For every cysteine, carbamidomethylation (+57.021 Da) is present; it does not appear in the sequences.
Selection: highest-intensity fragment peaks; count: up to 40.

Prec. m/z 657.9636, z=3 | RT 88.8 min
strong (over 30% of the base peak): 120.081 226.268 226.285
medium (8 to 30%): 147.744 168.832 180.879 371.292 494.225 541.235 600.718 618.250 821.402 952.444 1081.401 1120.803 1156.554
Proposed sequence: TDHTYPTGFMDVISMEK, 0.90
Matched intensity: 31% | Bonds covered: 4 of 16 | Protein: 40S ribosomal protein S4 (CHLRE_06g308250v5, A8IMP6) | Location: 78-94 | Taxon: Chlamydomonas reinhardtii | Measured neutral mass: 1970.869 Da | Residues the ladder does not order: T1-Y5, P6-F9, D11-I13, S14-K17
Fragment assignments: 120.081 [imm F]; 494.225 [y4]; 618.250 [b5]; 821.402 [y7]; 952.444 [y8]

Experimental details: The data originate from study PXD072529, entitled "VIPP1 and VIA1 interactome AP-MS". Species in the dataset: Synechocystis sp. PCC 6803 and Chlamydomonas reinhardtii. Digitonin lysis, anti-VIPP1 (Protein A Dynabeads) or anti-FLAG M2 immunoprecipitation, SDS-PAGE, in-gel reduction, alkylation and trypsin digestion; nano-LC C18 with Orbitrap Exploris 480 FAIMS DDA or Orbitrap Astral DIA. Conditions of this sample: extract: co-immunoprecipitation eluate, in-gel trypsin digest. Digestion protease: trypsin. The experiment used HCD for fragmentation.